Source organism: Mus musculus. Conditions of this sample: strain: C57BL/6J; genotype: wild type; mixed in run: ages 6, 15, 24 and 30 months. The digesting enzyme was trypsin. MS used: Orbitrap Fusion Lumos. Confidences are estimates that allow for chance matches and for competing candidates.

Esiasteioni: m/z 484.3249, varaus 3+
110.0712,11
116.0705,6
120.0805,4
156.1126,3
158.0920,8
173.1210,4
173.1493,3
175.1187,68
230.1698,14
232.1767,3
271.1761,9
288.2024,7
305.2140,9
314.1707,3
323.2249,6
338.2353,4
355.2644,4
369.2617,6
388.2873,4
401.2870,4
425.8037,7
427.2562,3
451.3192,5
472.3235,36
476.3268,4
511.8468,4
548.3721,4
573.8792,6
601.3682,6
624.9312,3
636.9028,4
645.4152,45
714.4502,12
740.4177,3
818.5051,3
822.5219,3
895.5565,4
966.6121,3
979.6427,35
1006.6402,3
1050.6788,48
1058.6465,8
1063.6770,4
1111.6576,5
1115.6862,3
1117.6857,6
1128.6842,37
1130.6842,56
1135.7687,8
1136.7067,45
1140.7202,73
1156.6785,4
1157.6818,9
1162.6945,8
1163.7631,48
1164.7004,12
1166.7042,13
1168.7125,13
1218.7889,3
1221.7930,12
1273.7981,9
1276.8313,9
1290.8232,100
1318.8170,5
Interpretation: [+304.2071]-K[+304.2071]LEALIR
Probability: 0.99
Mods: a TMTpro tag on the N-terminus and a TMTpro tag on K1 | Molecular formula: C54[13C]14H121N13[15N]4O16 | Monoisotopic mass: 1449.9528 Da | Precursor error: +0.0 ppm | Explained intensity: 35% | Bond coverage: 6 of 6 | Source protein: Rho-associated protein kinase 2 (Rock2, P70336) | Protein's organism: Mus musculus | Observed mass: 1449.953 Da
Ion assignments: 175.12 -> y1 | 288.20 -> y2 | 401.29 -> y3 | 472.32 -> y4 | 601.37 -> y5 | 714.45 -> y6 | 369.26 -> b1^2 | 425.80 -> b2^2 | 979.64 -> b3 | 1050.68 -> b4 | 1163.76 -> b5 | 158.09 -> y1-NH3 | 271.18 -> y2-NH3 | 1135.77 -> a5 | 314.17 -> int. LEA | 427.26 -> int. LEAL | 305.21 -> whole tag